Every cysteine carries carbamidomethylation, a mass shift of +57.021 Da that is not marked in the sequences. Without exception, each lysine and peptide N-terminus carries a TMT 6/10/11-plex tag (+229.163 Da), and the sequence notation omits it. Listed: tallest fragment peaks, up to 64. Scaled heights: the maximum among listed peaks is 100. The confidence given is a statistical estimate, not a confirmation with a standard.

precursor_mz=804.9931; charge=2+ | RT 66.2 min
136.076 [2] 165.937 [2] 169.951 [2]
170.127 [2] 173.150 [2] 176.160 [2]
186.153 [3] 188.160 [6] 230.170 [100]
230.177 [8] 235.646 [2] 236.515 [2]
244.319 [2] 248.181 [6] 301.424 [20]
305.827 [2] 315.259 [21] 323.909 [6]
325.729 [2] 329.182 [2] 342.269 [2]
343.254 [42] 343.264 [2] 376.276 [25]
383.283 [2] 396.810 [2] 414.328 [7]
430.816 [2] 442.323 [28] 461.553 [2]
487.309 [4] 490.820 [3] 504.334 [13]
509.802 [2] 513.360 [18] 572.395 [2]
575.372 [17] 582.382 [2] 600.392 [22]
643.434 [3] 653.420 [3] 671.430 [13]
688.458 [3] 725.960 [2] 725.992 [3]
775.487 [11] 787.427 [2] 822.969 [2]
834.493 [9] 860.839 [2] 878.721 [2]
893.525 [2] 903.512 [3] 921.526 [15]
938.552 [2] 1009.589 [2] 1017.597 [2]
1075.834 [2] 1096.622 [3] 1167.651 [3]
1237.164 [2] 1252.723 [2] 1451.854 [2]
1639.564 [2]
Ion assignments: {"376.276": "y1+", "504.334": "y2+", "575.372": "y3+", "688.458": "y4+", "775.487": "y5+", "938.552": "y6+", "1009.589": "y7+", "1096.622": "y8+", "1167.651": "y9+", "343.254": "b1+", "442.323": "b2+", "513.360": "b3+", "600.392": "b4+", "671.430": "b5+", "834.493": "b6+", "921.526": "b7+", "487.309": "y2-NH3+", "582.382": "b4-H2O+", "653.420": "b5-H2O+", "903.512": "b7-H2O+", "315.259": "a1+", "414.328": "a2+", "572.395": "a4+", "643.434": "a5+", "893.525": "a7+", "329.182": "internal VASA", "136.076": "imm. Y", "230.170": "cleaved tag"}
Suggested sequence: LVASAYSIAQK
P(correct): 0.99
Other possibilities: none
Mods: only the fixed ones; Chemical formula: C68[13C]8H127N15[15N]2O20; Calculated monoisotopic mass: 1607.9652 Da; Precursor error: +4.0 ppm; Explained intensity: 79%; Bonds covered: 10 of 10; Taxon: Mus musculus; Order taken from the database: none

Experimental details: Taxonomy: Mus musculus. Recorded for this sample: run type: fraction series; material: hippocampus; time: 12 months of age; extract: RIPA-insoluble fraction (8 M urea, 2% SDS); tmt mix: wild type and N40K transgenic; fraction: 34. enzyme=trypsin. The peptide ions were fragmented by HCD; the mass spectrometer was Q Exactive HF.